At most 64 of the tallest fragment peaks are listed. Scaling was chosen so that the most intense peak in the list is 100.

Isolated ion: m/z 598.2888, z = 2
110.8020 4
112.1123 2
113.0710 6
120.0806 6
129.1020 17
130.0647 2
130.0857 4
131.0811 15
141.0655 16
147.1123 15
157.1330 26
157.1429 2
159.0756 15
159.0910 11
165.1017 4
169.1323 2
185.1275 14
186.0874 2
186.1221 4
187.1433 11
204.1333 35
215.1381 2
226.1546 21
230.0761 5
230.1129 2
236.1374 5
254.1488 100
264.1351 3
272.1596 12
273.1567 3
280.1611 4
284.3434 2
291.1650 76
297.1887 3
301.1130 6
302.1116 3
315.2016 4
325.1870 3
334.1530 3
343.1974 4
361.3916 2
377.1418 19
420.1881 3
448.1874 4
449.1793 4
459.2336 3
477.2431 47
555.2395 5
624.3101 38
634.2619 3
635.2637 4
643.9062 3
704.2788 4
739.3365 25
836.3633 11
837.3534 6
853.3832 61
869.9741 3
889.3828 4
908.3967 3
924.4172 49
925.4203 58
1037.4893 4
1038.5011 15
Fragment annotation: y1 +K at 147.1123, y2 +G at 204.1333, y3 +S at 291.1650, y4 +W at 477.2431, y5 +F at 624.3101, y6 +D at 739.3365, y7 +N at 853.3832, y8 +A at 924.4172, b2 +GT at 159.0756, b3 +L at 272.1596, b4 +A at 343.1974, y1-18 at 129.1020, y1-17 at 130.0857, y2-18 at 186.1221, y3-18 at 273.1567, y4-18 at 459.2336, b2-18 at 141.0655, b3-18 at 254.1488, b4-18 at 325.1870, b6-17 at 555.2395, a2 at 131.0811, a4 at 315.2016, internal LA-28 at 157.1330, internal LA at 185.1275, internal AN at 186.0874, internal TL-28 at 187.1433, internal TL at 215.1381, internal ND at 230.0761, internal AND at 301.1130, internal FW at 334.1530, internal NDF at 377.1418, internal DFW at 449.1793, imm F at 120.0806, imm W at 159.0910, y8 isotope at 925.4203
Peptide call: GTLANDFWSGK
Reliability: firm
Other candidates: n/a
PTMs: none
Theoretical neutral mass: 1194.5669 Da
Intensity explained: 84%
Bond coverage: 9 of 10
Protein match: Transmembrane domain-containing protein TMIGD3 (TMIGD3, P0DMS9)
Residues: 177-187
Protein's organism: Homo sapiens
Measured neutral mass: 1194.563 Da

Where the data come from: Sample species: Homo sapiens. Digestion was done with trypsin. The peptide ions were fragmented by HCD.